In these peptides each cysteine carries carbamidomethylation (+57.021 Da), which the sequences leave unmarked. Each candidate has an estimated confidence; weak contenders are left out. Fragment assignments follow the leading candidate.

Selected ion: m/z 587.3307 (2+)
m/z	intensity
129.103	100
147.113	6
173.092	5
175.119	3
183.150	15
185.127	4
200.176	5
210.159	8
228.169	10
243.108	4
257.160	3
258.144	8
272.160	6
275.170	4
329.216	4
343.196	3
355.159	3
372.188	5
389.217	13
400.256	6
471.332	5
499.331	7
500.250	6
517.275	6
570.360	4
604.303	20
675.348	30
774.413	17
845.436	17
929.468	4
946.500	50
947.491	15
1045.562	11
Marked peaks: 147.113 y1, 275.170 y2, 389.217 y3, 517.275 y4, 604.303 y5, 675.348 y6, 774.413 y7, 845.436 y8, 946.500 y9, 1045.562 y10, 228.169 b2, 329.216 b3, 400.256 b4, 499.331 b5, 570.360 b6, 129.103 y1-H2O, 257.160 y2-H2O, 258.144 y2-NH3, 372.188 y3-NH3, 500.250 y4-NH3, 929.468 y9-NH3, 210.159 b2-H2O, 200.176 a2, 471.332 a5, 173.092 int. TA, 243.108 int. QN, 272.160 int. VTA, 343.196 int. TAVA
Putative peptide: KVTAVASQNQK (99%)
Mods: none; Molecular formula: C49H88N16O17; Precursor mass error: -3.8 ppm; Explained intensity: 90%; Bonds covered: 10 of 10; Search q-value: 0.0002; Taxon: Rattus norvegicus

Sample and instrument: The sample was sourced from Rattus norvegicus. Sample details: material: neonatal cardiomyocyte and sympathetic neuron co-culture cells; treatment: co-culture with sympathetic stellate neurons. The proteins had been digested by trypsin. Measured on Q Exactive.